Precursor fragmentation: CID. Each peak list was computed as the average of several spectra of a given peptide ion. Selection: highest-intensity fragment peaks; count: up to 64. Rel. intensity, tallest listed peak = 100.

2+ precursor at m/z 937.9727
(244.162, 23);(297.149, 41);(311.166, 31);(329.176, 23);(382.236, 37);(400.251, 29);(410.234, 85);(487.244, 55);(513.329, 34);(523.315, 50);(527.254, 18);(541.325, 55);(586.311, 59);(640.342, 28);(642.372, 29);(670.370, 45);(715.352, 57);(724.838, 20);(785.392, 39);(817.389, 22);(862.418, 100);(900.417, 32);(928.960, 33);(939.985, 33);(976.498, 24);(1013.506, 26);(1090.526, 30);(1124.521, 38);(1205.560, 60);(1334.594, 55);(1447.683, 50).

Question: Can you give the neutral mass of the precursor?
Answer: A neutral mass of 1873.931 Da follows from (m/z − 1.00728) × 2.

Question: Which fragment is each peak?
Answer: 244.162 (y2) | 487.244 (y4) | 586.311 (y5) | 715.352 (y6) | 862.418 (y7) | 1090.526 (y9) | 1205.560 (y10) | 1334.594 (y11) | 1447.683 (y12) | 817.389 (y14++) | 329.176 (b4) | 541.325 (b6) | 670.370 (b7) | 785.392 (b8) | 900.417 (b9) | 1013.506 (b10) | 311.166 (b4-H2O) | 410.234 (b5-H2O) | 523.315 (b6-H2O) | 513.329 (a6) | 642.372 (a7) | 928.960 (prec-H2O++)

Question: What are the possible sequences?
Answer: {"AGLSVLEDDIFEVDQPK": "99%"}